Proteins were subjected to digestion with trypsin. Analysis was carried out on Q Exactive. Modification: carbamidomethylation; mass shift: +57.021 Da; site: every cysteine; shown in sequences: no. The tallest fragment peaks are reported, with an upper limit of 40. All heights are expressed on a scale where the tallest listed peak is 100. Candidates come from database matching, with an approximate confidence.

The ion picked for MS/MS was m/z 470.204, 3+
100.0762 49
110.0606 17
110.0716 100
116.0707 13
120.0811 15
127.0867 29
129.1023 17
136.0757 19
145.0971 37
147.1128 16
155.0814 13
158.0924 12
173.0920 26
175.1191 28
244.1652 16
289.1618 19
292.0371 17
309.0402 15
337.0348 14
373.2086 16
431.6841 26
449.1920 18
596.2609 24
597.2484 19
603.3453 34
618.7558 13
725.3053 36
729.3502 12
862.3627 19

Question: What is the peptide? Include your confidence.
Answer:
#1 ATSGTEHQ[Deamidated]FCGGR: very strong

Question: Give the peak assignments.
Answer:
110.07  Imm-H
145.10  a2
725.31  y6
175.12  y1
431.68  y7 2+
173.09  b2
596.26  y5
862.36  y7
289.16  y3
449.19  y4
120.08  Imm-F
618.76  y11 2+
155.08  b2-H2O
158.09  y1-NH3

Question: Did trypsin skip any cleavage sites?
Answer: Count: 0.

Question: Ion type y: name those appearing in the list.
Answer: y1, y3, y4, y5, y6, y7 and y11.

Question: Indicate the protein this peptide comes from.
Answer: Procollagen C-endopeptidase enhancer (PCOLCE, F6WZ69), residues 186 to 198.

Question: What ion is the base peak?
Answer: m/z 110.0716: Imm-H, the immonium ion of histidine.